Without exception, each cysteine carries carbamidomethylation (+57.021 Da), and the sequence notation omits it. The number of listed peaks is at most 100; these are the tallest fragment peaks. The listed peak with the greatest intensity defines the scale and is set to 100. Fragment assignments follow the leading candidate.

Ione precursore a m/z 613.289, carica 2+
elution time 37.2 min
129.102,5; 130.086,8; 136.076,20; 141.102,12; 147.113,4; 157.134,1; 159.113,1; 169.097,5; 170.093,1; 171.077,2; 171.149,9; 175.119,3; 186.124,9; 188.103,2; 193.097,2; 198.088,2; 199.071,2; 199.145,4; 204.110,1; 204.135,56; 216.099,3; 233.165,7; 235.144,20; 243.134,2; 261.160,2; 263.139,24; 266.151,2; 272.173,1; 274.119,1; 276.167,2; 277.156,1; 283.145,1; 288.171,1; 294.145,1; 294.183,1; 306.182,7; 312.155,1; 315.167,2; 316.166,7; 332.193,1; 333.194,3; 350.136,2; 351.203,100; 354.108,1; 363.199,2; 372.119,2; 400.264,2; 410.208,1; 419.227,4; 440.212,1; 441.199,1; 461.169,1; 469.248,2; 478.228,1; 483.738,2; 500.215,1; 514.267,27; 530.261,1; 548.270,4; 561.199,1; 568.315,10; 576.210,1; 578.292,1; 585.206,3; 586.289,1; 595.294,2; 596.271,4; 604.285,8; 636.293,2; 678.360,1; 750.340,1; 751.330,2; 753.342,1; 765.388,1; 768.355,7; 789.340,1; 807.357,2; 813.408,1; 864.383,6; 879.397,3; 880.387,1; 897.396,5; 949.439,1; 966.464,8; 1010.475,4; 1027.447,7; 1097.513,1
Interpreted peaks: 175.119 [y1] | 276.167 [y2] | 363.199 [y3] | 478.228 [y4] | 636.293 [y6] | 750.340 [y7] | 807.357 [y8] | 864.383 [y9] | 1027.447 [y10] | 199.145 [b2] | 419.227 [b4] | 171.149 [a2] | 604.285 [parent-H2O++] | 136.076 [immonium Y]
Assignment: VVYGGNSADSTR
Confidence: very likely
Modified residues: none | Calculated monoisotopic mass: 1224.5735 Da | Backbone bonds with an ion: 9 of 11 | Measured neutral mass: 1224.563 Da

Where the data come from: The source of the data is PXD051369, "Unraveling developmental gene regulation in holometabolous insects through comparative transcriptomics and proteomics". Sampled organism(s): Bombyx mori. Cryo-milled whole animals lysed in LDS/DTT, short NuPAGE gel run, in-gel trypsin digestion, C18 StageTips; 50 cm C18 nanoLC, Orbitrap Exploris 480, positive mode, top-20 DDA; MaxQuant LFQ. Conditions of this sample: material: whole animal; time: egg, freshly laid (white); stage: egg. Proteolysis: trypsin. MS instrument: Orbitrap Exploris 480 | fragmentation: HCD.